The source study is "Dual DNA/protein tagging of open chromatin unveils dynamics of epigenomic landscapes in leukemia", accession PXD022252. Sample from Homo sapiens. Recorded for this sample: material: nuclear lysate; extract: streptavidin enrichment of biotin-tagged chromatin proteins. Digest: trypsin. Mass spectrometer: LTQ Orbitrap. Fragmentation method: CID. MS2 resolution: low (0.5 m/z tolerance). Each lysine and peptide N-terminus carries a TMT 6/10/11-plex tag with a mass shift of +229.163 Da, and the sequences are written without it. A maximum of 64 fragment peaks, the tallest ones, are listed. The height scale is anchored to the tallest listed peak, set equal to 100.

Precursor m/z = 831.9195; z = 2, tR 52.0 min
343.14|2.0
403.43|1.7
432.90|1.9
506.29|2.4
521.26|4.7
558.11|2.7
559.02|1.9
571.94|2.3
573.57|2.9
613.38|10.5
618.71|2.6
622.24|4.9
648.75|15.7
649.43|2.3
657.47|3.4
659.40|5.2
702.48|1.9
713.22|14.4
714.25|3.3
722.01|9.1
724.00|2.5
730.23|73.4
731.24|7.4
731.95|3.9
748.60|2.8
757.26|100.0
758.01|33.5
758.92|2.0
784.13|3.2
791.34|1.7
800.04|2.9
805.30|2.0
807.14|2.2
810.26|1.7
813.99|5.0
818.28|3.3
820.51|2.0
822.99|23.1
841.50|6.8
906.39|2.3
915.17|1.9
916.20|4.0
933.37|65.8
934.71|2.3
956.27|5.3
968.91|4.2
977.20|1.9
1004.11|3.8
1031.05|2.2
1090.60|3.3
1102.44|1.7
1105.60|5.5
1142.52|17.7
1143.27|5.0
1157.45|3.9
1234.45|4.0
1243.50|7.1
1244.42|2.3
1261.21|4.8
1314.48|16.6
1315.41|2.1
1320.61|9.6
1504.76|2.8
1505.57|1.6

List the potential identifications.
1) ISQTAPEWTAQAM: confident, 99%

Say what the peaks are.
521.26 [y5] | 933.37 [y8] | 1105.60 [y10] | 1320.61 [y12] | 343.14 [b1] | 558.11 [b3] | 659.40 [b4] | 730.23 [b5] | 956.27 [b7] | 1142.52 [b8] | 1243.50 [b9] | 1314.48 [b10] | 818.28 [y7-H2O] | 713.22 [b5-NH3] | 822.99 [p-H2O++] | 714.25 [b5-NH3 isotope] | 731.24 [b5 isotope] | 1244.42 [b9 isotope] | 1315.41 [b10 isotope]

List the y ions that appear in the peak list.
y5, y8, y10 and y12.

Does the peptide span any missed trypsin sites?
No missed sites.